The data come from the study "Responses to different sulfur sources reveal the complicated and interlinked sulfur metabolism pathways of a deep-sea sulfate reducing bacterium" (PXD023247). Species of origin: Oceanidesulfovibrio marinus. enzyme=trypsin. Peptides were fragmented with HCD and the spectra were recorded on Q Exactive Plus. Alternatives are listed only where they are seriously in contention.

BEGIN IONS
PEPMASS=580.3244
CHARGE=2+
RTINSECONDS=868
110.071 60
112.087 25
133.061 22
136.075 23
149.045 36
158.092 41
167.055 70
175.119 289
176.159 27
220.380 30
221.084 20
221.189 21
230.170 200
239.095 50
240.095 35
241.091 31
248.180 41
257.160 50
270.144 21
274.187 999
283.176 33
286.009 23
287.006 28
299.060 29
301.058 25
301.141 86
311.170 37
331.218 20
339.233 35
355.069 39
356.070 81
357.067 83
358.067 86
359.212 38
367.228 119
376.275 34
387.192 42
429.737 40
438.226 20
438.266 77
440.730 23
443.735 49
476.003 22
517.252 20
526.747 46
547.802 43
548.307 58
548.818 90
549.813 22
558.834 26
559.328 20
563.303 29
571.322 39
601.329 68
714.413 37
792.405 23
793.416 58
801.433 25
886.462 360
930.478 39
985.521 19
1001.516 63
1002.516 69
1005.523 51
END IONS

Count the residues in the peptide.
It contains 8 residues.

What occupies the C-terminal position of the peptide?
R, that is, arginine.

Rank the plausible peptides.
{"[+229.1629]-HAYIGDVR": "98%"}

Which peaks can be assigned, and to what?
175.119 y1+ +R; 274.187 y2+ +V; 793.416 y7+; 367.228 b1+ +[+229.1629]-H; 438.266 b2+ +A; 601.329 b3+ +Y; 714.413 b4+ +I; 886.462 b6+ +GD; 443.735 b6++; 985.521 b7+ +V; 158.092 y1-NH3+; 257.160 y2-NH3+; 339.233 a1+; 571.322 p-H2O++; 110.071 imm(H); 112.087 imm(R-NH3); 136.075 imm(Y); 230.170 tag ion

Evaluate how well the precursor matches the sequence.
Calculated m/z: 580.3247; error: -0.5 ppm.